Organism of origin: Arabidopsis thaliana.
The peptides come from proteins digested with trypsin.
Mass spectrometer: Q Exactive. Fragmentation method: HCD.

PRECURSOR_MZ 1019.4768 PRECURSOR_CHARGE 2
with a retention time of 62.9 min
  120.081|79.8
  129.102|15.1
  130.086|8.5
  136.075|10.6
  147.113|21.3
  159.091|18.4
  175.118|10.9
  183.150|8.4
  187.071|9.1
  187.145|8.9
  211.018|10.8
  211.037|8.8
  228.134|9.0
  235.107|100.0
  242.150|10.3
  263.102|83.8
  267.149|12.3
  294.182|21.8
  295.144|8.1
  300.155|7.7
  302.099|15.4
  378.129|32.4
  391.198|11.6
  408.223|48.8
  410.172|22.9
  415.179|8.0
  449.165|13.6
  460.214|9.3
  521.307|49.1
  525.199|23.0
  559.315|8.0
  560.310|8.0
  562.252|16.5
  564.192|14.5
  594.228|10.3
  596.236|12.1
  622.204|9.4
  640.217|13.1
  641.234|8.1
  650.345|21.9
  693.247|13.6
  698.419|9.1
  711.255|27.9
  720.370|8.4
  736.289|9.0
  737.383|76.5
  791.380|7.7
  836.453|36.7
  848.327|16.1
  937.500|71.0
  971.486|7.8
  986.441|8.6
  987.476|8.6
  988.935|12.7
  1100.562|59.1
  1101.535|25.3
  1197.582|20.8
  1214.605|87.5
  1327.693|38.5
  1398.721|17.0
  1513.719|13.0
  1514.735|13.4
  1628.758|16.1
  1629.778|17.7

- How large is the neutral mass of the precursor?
  Computed: 2036.939 Da. Method: (m/z − 1.00728) × 2.

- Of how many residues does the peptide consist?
  It contains 17 residues.

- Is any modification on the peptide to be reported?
  No.

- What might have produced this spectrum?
  DFFDDALNYTVSELNFK
Estimated probability: 0.99

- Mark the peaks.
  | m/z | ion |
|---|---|
| 120.081 | imm. F |
| 129.102 | y1-H2O |
| 130.086 | y1-NH3 |
| 136.075 | imm. Y |
| 147.113 | y1 |
| 187.071 | DA internal |
| 228.134 | LN internal |
| 235.107 | a2 |
| 263.102 | b2 |
| 267.149 | FF-CO internal |
| 294.182 | y2 |
| 295.144 | FF internal |
| 300.155 | DAL internal |
| 302.099 | DDA internal |
| 378.129 | FDD internal |
| 391.198 | y3-NH3 |
| 408.223 | y3 |
| 410.172 | b3 |
| 415.179 | DDAL internal |
| 449.165 | FDDA internal |
| 521.307 | y4 |
| 525.199 | b4 |
| 622.204 | b5-H2O |
| 640.217 | b5 |
| 650.345 | y5 |
| 693.247 | b6-H2O |
| 711.255 | b6 |
| 737.383 | y6 |
| 836.453 | y7 |
| 937.500 | y8 |
| 1100.562 | y9 |
| 1197.582 | y10-NH3 |
| 1214.605 | y10 |
| 1327.693 | y11 |
| 1398.721 | y12 |
| 1628.758 | y14 |

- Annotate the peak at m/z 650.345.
  The signal at m/z 650.345 is annotated y5: the last 5 residues (ELNFK), charge 1+.

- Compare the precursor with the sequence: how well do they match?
  That is an error of +1.1 ppm, since the calculated m/z is 1019.4756.

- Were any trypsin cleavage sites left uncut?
  The peptide contains none.